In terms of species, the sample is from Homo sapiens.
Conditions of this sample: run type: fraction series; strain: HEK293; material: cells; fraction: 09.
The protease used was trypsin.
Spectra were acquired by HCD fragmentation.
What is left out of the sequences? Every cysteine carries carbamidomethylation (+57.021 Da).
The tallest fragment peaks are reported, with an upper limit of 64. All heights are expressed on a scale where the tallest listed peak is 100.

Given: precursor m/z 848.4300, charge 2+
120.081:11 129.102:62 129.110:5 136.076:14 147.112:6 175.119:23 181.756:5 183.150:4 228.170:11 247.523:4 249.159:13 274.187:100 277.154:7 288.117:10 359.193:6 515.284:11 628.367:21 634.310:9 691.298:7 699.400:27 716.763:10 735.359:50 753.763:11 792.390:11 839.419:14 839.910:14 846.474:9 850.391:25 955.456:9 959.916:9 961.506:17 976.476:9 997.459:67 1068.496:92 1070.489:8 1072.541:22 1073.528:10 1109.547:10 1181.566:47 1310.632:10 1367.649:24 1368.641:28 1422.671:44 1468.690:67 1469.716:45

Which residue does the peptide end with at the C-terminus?
Arginine, written R.

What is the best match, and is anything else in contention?
KVTGELAFDTSSADVR
ID confidence: 0.99

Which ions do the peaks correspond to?
175.119 is y1, 274.187 is y2, 634.310 is y6, 735.359 is y7, 850.391 is y8, 997.459 is y9, 1068.496 is y10, 1181.566 is y11, 1310.632 is y12, 1367.649 is y13, 1468.690 is y14, 228.170 is b2, 515.284 is b5, 628.367 is b6, 699.400 is b7, 846.474 is b8, 961.506 is b9, 1422.671 is b14, 839.419 is prec-H2O^2, 839.910 is prec-NH3^2, 288.117 is int(TGE), 120.081 is immonium F, 1368.641 is y13 iso1

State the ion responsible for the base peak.
The ion y2 gives the peak at m/z 274.187; it corresponds to the last 2 residues (VR), charge 1+.